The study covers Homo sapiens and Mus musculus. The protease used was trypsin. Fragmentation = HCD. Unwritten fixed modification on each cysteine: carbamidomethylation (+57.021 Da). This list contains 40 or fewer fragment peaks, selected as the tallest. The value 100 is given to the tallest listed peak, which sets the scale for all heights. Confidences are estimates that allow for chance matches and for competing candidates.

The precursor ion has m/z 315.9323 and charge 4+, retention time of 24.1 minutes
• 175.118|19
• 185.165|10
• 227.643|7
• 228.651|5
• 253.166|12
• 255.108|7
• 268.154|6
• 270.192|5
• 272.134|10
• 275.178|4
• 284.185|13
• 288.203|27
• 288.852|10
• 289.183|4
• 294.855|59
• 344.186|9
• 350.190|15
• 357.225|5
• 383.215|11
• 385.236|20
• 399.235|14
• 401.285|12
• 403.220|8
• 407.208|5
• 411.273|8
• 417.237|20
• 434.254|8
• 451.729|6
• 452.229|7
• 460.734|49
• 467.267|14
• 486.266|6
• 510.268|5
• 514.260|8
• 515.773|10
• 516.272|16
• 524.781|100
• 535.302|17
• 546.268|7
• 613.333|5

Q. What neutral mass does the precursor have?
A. Subtract 1.00728 from the m/z and multiply the result by 4: 1259.700 Da.

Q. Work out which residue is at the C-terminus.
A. K, lysine.

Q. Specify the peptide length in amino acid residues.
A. 10 residues long.

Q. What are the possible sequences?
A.
1) LVDRLETMRK (prob. 0.99)

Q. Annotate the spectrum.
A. [(434.254, "y3"), (535.302, "y4"), (268.154, "y4²⁺"), (467.267, "y7²⁺"), (524.781, "y8²⁺"), (350.190, "y8³⁺"), (383.215, "y9³⁺"), (515.773, "y8-H2O²⁺"), (516.272, "y8-NH3²⁺"), (185.165, "a2"), (399.235, "internal-RLE"), (514.260, "internal-DRLE")]

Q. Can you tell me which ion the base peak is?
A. That peak, m/z 524.781, is y8²⁺: the last 8 residues (DRLETMRK), charge 2+.

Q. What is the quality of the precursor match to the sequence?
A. The error is -1.5 ppm, given a calculated m/z of 315.9328.